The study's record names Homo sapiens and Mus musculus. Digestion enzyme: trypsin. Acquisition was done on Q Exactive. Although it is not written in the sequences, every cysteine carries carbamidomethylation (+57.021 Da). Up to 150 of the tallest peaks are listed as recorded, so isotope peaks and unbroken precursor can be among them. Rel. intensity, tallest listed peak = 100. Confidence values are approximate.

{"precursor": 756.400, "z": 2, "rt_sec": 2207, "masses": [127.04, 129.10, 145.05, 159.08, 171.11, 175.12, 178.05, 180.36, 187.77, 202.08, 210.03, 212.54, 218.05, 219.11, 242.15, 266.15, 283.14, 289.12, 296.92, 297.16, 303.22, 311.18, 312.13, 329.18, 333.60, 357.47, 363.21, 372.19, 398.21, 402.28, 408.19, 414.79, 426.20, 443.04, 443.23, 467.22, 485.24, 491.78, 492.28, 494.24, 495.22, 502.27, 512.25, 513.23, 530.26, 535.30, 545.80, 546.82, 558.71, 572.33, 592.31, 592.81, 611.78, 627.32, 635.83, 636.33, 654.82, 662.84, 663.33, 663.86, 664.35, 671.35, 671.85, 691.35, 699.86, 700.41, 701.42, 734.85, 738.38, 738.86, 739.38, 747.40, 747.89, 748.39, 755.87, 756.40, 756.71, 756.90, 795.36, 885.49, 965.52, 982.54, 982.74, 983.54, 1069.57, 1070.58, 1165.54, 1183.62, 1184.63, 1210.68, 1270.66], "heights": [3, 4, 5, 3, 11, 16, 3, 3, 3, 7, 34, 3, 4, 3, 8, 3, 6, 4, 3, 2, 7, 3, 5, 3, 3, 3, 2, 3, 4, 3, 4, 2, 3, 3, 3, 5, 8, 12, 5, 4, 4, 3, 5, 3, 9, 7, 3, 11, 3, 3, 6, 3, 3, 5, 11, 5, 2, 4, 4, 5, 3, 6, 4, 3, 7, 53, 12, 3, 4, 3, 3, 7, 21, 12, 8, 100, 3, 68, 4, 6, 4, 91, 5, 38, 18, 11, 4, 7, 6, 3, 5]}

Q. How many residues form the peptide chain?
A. Its length is 15 residues.

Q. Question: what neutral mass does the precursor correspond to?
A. The expression (m/z − 1.00728) × 2 evaluates to 1510.785 Da.

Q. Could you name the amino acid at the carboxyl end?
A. Arginine, R.

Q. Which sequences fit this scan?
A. LGASNSPGQPNSVKR - almost certain

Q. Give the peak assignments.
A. int(AS) at 159.08; b2 at 171.11; y1 at 175.12; int(SN) at 202.08; b3 at 242.15; int(PGQ) at 283.14; int(SNS) at 289.12; y2 at 303.22; b4-H2O at 311.18; b4 at 329.18; int(PNSV) at 398.21; y3 at 402.28; b5-NH3 at 426.20; b5 at 443.23; y9 2+ at 491.78; y9 2+ isotope at 492.28; a6 at 502.27; b6-H2O at 512.25; b6-NH3 at 513.23; b6 at 530.26; y10 2+ at 535.30; y11 2+ at 592.31; y11 2+ isotope at 592.81; b7 at 627.32; y12 2+ at 635.83; y12 2+ isotope at 636.33; y13-NH3 2+ at 662.84; y13 2+ at 671.35; y13 2+ isotope at 671.85; y14-NH3 2+ at 691.35; y14 2+ at 699.86; y6 at 700.41; y6 isotope at 701.42; precursor-H2O 2+ at 747.40; precursor-NH3 2+ at 747.89; precursor-NH3 2+ isotope at 748.39; precursor 2+ at 756.40; precursor 2+ isotope at 756.90; b9-NH3 at 795.36; y8 at 885.49; y9-NH3 at 965.52; y9 at 982.54; y9 isotope at 983.54; y10 at 1069.57; y10 isotope at 1070.58; y11 at 1183.62; y11 isotope at 1184.63; y12 at 1270.66